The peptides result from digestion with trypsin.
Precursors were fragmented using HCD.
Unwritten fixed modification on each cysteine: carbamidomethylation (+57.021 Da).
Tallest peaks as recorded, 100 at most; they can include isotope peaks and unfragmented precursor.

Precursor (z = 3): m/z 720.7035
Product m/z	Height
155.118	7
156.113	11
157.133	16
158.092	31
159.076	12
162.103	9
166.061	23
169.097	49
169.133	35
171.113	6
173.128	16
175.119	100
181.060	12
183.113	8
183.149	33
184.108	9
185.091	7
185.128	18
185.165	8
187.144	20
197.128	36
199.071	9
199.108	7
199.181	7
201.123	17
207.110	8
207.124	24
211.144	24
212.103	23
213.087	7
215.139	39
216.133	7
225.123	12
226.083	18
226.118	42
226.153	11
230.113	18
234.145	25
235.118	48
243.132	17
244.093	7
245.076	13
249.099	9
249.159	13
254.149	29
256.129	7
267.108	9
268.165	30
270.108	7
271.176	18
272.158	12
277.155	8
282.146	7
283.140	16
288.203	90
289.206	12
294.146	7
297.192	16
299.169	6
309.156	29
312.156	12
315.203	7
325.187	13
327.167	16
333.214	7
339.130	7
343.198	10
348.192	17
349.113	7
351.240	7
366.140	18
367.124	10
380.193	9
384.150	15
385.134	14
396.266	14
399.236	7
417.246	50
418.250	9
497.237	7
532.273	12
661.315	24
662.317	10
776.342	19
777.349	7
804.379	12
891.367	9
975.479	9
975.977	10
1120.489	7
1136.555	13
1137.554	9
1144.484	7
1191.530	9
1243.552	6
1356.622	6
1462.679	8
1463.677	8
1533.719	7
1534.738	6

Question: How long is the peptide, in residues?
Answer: 19 residues in total.

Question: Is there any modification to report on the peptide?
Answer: No, none to report.

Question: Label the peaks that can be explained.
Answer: y1 175.119, y2 288.203, y3 417.246, y4 532.273, y5 661.315, y6 776.342, y7 891.367, y13 2+ 804.379, y17 2+ 975.479, b2 211.144, y1-NH3 158.092, y2-NH3 271.176, y3-H2O 399.236, y9-NH3 1144.484, y10-NH3 1243.552, a2 183.149, int(AGT-H2O) 212.103, int(PAG) 226.118, int(AGT) 230.113, int(PAGT) 327.167, int(AGTI) 343.198, int(IAY) 348.192, y2 iso1 289.206, y3 iso1 418.250, y5 iso1 662.317, y6 iso1 777.349, y17 2+ iso1 975.977

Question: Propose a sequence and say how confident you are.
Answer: LPAGTIAYLVNRDDEDELR
Match confidence: 99%

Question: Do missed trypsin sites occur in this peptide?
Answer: The chain stayed uncut after R12, which makes 1.

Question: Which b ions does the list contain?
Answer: b2.

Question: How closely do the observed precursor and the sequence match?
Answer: Using the theoretical m/z of 720.7026, one obtains an error of +1.3 ppm.

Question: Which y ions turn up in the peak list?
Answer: y1, y2, y3, y4, y5, y6, y7, y13 and y17.